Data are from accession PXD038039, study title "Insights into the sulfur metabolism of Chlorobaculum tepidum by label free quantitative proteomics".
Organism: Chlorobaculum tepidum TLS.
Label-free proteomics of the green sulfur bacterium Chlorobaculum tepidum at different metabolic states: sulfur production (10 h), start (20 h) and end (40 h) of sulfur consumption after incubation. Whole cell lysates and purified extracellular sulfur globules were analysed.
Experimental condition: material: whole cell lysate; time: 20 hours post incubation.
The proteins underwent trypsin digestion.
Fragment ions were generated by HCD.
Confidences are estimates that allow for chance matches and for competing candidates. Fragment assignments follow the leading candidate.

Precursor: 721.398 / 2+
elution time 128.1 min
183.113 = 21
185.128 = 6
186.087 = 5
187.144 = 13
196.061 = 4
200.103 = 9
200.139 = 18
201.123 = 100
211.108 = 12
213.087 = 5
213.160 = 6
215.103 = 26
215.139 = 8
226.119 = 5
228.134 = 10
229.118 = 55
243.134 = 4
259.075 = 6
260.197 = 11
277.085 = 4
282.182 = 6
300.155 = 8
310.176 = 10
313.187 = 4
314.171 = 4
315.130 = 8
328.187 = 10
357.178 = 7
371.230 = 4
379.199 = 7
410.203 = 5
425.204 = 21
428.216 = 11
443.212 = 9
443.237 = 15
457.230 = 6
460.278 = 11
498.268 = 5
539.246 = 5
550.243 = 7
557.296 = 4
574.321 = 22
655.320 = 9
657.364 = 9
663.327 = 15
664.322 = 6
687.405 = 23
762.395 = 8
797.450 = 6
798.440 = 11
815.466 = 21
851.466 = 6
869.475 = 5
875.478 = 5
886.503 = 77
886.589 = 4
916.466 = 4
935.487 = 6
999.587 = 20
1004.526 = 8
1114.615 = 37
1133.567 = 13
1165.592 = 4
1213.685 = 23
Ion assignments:
m/z 201.123: a2
m/z 886.503: y8
m/z 229.118: b2
m/z 1114.615: y10
m/z 215.103: internal VD
m/z 1213.685: y11
m/z 687.405: y6
m/z 574.321: y5
m/z 425.204: b4-H2O
m/z 815.466: y7
m/z 999.587: y9
m/z 200.139: internal LN-CO
m/z 211.108: b2-H2O
m/z 260.197: y2
m/z 428.216: internal DIAQ
m/z 460.278: y4
m/z 798.440: y7-NH3
m/z 310.176: b3-H2O
m/z 328.187: b3
m/z 228.134: internal LN
m/z 443.212: b4
m/z 200.103: internal AQ
m/z 300.155: internal DIA
m/z 215.139: internal EL-CO
m/z 315.130: internal NAE
m/z 185.128: internal IA
m/z 797.450: y7-H2O
m/z 869.475: y8-NH3
m/z 186.087: internal NA
m/z 314.171: internal VVD
m/z 371.230: y3-H2O
m/z 557.296: y5-NH3
m/z 243.134: internal EL
m/z 313.187: internal IAQ
What it could be:
#1 EVVDIAQLNAELK 0.99
Mods: none
Molecular formula: C63H108N16O22
Calculated monoisotopic mass: 1440.7824 Da
Intensity explained: 73%
Cleavages seen: 9 of 12
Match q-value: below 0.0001
Precursor neutral mass: 1440.781 Da
Residues whose order the peaks leave open: E1-V2, A10-E11, L12-K13